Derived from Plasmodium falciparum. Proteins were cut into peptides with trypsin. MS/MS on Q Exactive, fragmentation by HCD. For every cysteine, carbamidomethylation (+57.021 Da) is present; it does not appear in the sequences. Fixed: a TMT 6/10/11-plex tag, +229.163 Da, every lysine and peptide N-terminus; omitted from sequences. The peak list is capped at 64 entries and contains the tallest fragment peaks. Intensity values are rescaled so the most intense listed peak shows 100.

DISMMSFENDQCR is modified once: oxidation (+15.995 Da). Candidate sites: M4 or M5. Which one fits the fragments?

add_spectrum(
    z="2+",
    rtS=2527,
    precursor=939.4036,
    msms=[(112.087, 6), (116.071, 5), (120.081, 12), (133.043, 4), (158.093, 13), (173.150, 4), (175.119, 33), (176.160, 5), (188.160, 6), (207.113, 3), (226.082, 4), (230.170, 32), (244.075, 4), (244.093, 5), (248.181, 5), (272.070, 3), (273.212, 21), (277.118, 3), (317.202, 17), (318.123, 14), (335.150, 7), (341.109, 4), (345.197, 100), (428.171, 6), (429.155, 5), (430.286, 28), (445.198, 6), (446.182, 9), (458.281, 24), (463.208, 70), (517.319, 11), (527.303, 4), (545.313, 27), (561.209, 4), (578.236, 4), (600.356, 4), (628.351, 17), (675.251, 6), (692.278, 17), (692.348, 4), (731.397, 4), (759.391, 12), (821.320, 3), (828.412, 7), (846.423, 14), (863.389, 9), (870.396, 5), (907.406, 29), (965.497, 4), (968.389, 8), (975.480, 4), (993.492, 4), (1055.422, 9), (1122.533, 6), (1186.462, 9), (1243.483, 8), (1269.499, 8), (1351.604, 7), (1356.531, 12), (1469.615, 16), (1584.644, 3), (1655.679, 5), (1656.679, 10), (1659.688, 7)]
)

Putting the modification on M4 matches b_4 at 692.348 and y_9 at 1186.462; putting it on M5 does not. The position is M4, as in DISM(ox)MSFENDQCR.

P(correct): 0.99
Labelled peaks: 112.09 imm(R-NH3), 120.08 imm(F), 133.04 imm(C(cam)), 158.09 y_1-NH3, 175.12 y_1, 226.08 internal-EN-H2O, 230.17 tag ion, 244.09 internal-EN, 277.12 internal-FE, 317.20 a_1, 318.12 y_2-NH3, 335.15 y_2, 345.20 b_1, 430.29 a_2, 445.20 y_3-H2O, 446.18 y_3-NH3, 458.28 b_2, 463.21 y_3, 517.32 a_3, 527.30 b_3-H2O, 545.31 b_3, 561.21 y_4-NH3, 578.24 y_4, 628.35 b_4-CH4SO, 675.25 y_5-NH3, 692.28 y_5, 692.35 b_4, 759.39 b_5-CH4SO, 821.32 y_6, 846.42 b_6-CH4SO, 907.41 precursor-CH4SO++, 968.39 y_7, 993.49 b_7-CH4SO, 1055.42 y_8, 1122.53 b_8-CH4SO, 1186.46 y_9, 1269.50 y_10-CH4SO, 1351.60 b_10-CH4SO, 1356.53 y_11-CH4SO, 1469.62 y_12-CH4SO